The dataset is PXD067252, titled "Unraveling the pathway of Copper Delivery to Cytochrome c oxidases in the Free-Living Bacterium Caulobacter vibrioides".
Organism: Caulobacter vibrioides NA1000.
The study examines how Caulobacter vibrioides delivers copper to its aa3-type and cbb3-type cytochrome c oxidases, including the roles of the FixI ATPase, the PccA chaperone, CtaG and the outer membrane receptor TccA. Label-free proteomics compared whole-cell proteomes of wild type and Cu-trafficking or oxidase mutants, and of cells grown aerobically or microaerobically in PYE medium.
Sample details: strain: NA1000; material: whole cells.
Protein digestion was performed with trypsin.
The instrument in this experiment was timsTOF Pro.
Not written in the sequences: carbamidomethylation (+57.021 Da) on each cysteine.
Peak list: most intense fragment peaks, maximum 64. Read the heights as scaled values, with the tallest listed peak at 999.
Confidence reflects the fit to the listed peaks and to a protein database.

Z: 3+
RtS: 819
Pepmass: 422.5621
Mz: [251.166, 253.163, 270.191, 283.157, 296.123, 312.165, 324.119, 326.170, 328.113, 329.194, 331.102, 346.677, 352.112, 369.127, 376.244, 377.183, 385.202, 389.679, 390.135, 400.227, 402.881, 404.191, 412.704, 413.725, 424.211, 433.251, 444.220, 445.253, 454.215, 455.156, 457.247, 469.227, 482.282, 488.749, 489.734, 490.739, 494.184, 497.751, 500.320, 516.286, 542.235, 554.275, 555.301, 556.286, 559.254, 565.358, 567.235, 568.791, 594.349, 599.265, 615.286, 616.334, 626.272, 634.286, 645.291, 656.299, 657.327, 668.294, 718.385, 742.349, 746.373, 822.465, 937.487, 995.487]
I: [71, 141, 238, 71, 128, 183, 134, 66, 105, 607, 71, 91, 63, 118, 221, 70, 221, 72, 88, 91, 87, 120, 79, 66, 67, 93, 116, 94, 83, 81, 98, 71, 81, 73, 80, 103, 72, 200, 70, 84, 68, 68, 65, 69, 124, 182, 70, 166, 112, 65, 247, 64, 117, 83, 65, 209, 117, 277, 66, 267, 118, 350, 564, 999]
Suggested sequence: LRPSRPDDGPR
Certainty: 99%
Mods: none; Error: +0.7 ppm; Backbone bonds with an ion: 6 of 10; Protein match: Acetyltransferase, GNAT family (CCNA_02348, A0A0H3CBV0); Observed mass: 1264.664 Da
Fragment assignments: [(253.163, "b2-NH3"), (270.191, "b2"), (312.165, "y3-NH3"), (328.113, "internal PDD"), (329.194, "y3"), (444.220, "y4"), (488.749, "b9-H2O++"), (489.734, "y9-H2O++"), (497.751, "b9++"), (559.254, "y5"), (656.299, "y6"), (822.465, "b7"), (937.487, "b8")]